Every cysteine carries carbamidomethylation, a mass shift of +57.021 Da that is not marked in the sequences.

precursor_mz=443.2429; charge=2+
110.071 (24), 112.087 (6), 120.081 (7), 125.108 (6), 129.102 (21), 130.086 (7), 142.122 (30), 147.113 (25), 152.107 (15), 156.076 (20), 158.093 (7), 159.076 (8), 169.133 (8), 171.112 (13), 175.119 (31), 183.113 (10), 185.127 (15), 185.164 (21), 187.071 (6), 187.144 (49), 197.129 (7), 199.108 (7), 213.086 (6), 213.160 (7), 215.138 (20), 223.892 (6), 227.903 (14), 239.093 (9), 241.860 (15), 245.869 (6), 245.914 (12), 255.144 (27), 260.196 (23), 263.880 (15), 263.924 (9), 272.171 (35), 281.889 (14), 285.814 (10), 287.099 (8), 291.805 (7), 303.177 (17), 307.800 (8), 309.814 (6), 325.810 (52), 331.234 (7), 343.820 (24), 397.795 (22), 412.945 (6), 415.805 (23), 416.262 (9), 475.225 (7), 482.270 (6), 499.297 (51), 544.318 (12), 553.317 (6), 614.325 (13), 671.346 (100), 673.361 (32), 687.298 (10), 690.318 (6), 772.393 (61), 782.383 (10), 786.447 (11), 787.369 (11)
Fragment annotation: y1 175.119, y2 272.171, y4 499.297, y6 671.346, y7 772.393, b2 215.138, y1-NH3 158.093, y2-NH3 255.144, y4-NH3 482.270, b2-H2O 197.129, a2 187.144, int GDN 287.099, R-NH3 immonium 112.087
Best candidate: LTGDNIPR
Probability: 99%
Formula: C37H64N12O13; Intensity explained: 37%

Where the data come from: Digestion protease: trypsin. Fragmentation: HCD; instrument: Q Exactive.